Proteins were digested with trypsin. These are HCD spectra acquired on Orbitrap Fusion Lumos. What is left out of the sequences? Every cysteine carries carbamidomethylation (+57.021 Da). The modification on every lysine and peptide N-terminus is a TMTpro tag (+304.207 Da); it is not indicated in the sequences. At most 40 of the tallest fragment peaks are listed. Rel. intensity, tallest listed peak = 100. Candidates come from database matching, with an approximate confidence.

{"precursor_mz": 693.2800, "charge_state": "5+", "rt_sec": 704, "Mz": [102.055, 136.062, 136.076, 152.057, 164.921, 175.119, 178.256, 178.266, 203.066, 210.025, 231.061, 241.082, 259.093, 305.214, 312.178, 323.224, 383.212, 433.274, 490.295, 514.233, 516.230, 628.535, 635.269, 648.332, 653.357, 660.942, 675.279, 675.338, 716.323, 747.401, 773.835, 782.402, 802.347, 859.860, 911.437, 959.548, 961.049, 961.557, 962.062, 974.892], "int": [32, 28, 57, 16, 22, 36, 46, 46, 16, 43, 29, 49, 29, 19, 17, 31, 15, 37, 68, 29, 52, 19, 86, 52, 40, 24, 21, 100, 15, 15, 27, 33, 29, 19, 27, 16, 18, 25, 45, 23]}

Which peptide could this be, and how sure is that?
  QGYEEEEDDDDDDGDDDSTEHVHQAHR [secure, 99%]

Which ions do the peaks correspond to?
immonium E = 102.06, immonium Y = 136.08, y1+ = 175.12, internal-DS = 203.07, internal-DD = 231.06, internal-EE-H2O = 241.08, internal-EE = 259.09, cleaved tag = 305.21, y2+ = 312.18, y3+ = 383.21, b1+ = 433.27, b2+ = 490.30, y13+++ = 516.23, y5+ = 648.33, b3+ = 653.36, y12++ = 716.32, y6+ = 747.40, y13++ = 773.84, b4+ = 782.40, y14++ = 802.35, y15++ = 859.86, b5+ = 911.44, y17++ = 974.89

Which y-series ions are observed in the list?
y1, y2, y3, y5, y6, y12, y13, y14, y15 and y17.